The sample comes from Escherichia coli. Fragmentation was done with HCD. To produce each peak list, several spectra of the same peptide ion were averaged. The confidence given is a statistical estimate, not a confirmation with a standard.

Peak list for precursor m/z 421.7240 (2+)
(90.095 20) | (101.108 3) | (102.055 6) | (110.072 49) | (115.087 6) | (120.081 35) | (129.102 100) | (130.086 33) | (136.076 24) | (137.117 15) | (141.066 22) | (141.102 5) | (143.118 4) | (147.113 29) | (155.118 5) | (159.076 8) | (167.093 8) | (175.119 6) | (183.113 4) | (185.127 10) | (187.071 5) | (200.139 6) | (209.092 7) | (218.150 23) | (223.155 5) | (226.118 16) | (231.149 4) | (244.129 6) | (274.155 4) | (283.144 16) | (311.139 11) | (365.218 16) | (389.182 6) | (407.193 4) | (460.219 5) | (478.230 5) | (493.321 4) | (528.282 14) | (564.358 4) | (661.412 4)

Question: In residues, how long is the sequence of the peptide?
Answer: Number of residues: 7.

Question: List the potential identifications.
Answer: ADKYFAK 99%

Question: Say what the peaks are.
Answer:
immonium K: 101.108
immonium F: 120.081
y1-H2O: 129.102
y1-NH3: 130.086
immonium Y: 136.076
y1: 147.113
a2: 159.076
b2: 187.071
y2-H2O: 200.139
y2: 218.150
y3: 365.218
DKY internal: 407.193
b4-H2O: 460.219
b4: 478.230
y4: 528.282

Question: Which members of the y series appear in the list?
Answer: y1, y2, y3 and y4.